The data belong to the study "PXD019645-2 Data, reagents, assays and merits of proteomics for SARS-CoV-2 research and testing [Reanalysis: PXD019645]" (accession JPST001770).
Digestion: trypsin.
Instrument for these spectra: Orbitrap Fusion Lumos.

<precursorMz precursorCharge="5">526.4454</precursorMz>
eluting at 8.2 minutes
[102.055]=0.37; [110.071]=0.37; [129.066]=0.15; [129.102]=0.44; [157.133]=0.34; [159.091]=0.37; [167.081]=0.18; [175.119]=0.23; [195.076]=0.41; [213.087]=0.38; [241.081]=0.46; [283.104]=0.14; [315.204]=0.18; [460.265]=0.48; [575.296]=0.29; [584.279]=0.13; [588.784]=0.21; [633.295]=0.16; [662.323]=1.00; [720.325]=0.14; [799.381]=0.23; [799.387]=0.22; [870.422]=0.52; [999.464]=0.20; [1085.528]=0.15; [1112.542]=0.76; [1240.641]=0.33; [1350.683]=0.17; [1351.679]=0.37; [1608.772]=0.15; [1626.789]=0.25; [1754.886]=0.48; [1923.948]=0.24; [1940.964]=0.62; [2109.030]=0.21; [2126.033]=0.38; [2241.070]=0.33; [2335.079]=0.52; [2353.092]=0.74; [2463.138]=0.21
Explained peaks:
ion	m/z
y1	175.119
y3	460.265
y4	575.296
y5	662.323
y6	799.387
y7	870.422
y8	999.464
y9	1112.542
y10	1240.641
y13	1626.789
y14	1754.886
y15	1940.964
y17	2126.033
y18	2241.070
y11-18	1350.683
y11-17	1351.679
y13-18	1608.772
y15-17	1923.948
y17-17	2109.030
y19-17	2353.092
b2-18	241.081
a1	102.055
immonium H	110.071
immonium W	159.091
Call: EEEDGQWKEEQKLEAHSDWVR
Assignment confidence: 0.99
Close rivals: none
Modifications: none | Precursor error: +0.7 ppm | Explained intensity: 71% | Bond coverage: 14 of 20 | Neutral mass: 2627.191 Da | Order not shown by the fragments: G5-Q6, E9-Q11, W19-V20